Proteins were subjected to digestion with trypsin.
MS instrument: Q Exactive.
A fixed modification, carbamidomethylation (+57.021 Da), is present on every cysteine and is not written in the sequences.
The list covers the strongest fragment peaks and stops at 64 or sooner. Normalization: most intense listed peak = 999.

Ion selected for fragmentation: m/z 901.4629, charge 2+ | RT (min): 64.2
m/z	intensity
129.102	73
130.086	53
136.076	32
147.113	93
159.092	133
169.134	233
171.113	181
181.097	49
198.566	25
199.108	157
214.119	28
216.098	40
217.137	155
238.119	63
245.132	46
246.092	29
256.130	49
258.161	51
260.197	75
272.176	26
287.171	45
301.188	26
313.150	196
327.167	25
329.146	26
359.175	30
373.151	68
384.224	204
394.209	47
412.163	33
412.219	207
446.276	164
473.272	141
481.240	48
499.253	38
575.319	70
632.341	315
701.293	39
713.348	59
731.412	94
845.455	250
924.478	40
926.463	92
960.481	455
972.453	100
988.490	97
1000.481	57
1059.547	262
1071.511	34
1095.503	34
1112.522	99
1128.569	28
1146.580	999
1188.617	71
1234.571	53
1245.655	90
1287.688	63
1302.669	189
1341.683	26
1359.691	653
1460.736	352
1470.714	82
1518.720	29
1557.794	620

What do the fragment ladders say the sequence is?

Precursor m/z = 901.4629, charge = 2+, neutral mass = 1800.911 Da.

y ladder, read from the C-terminal end, beginning with water plus a proton (19.018):
y1 147.113: +128.095 = K
y2 260.197: +113.084 = L/I
y3 446.276: +186.079 = W
y4 575.319: +129.043 = E
y5 632.341: +57.022 = G
y6 731.412: +99.071 = V
y7 845.455: +114.043 = N
y8 960.481: +115.026 = D
y9 1059.547: +99.066 = V
y10 1146.580: +87.033 = S
y11 1245.655: +99.075 = V
y12 1302.669: +57.014 = G
y13 1359.691: +57.022 = G
y14 1460.736: +101.045 = T
y15 1557.794: +97.058 = P
From: last y ion; to: whole peptide (MH+); difference: 244.12 = possibly F + P, or L/I + M

The b series goes from the N-terminus, and its starting value is a proton (1.007):
b2 245.132: +244.125 = possibly F + P, or L/I + M
b ion 1071.511: +826.379 = residues left unassigned

What the steps support is [gap 244.125]PTGGVSVDNVGEWLK; they leave the rest open. L is written for L/I.

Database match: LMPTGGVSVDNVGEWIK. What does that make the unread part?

244.125 = LM (calculated 244.125)
The whole peptide comes to 1800.908 Da, against 1800.911 measured.

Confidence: near certain, 99%
Labelled peaks:
mz,ion
129.10,y1-18
130.09,y1-17
147.11,y1
159.09,Imm-W
171.11,internal PT-28
181.10,internal PT-18
199.11,internal PT
214.12,internal NV
216.10,internal TGG
217.14,a2
238.12,internal PTG-18
245.13,b2
256.13,internal PTG
260.20,y2
313.15,internal PTGG
329.15,internal VDN
373.15,internal GEW
412.22,internal PTGGV
446.28,y3
499.25,internal PTGGVS
575.32,y4
632.34,y5
731.41,y6
845.46,y7
960.48,y8
1059.55,y9
1071.51,b11
1128.57,y10-18
1146.58,y10
1245.66,y11
1302.67,y12
1341.68,y13-18
1359.69,y13
1460.74,y14
1557.79,y15